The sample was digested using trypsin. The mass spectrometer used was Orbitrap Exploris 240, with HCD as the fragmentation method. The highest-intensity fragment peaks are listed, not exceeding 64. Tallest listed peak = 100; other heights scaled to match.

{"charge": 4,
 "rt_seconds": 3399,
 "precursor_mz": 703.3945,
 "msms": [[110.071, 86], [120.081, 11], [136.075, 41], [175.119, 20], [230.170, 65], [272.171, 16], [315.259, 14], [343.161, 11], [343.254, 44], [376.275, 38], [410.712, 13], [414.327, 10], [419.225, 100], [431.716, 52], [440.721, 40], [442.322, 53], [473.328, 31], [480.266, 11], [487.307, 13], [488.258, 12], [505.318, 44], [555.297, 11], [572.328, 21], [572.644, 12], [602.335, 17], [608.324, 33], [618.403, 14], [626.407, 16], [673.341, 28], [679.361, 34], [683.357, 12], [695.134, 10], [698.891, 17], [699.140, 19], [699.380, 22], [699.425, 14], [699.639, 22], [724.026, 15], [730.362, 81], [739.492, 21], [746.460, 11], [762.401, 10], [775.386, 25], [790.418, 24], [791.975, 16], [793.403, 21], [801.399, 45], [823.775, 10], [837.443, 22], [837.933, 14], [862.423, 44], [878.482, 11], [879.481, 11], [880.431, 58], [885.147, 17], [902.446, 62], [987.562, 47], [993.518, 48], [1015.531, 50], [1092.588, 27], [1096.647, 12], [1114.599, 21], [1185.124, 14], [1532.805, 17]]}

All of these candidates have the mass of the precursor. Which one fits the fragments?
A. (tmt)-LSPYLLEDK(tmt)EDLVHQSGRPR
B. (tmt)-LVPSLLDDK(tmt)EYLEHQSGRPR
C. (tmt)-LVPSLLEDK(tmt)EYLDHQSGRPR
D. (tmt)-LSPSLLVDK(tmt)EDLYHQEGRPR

Best fit: C

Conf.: 99%
What each peak is: Imm-H at 110.071, Imm-Y at 136.075, y1 at 175.119, cleaved tag at 230.170, y2 at 272.171, a1 at 315.259, b1 at 343.254, y7-NH3++ at 410.712, a2 at 414.327, y7++ at 419.225, b2 at 442.322, y5-NH3 at 555.297, y5 at 572.328, int EDK(tmt) at 602.335, b4 at 626.407, y6-NH3 at 683.357, prec-H2O++++ at 698.891, prec-NH3++++ at 699.140, b5 at 739.492, y18+++ at 790.418, b10++ at 791.975, y7 at 837.443, b19+++ at 879.481, b13++ at 987.562, b8 at 1096.647, y18++ at 1185.124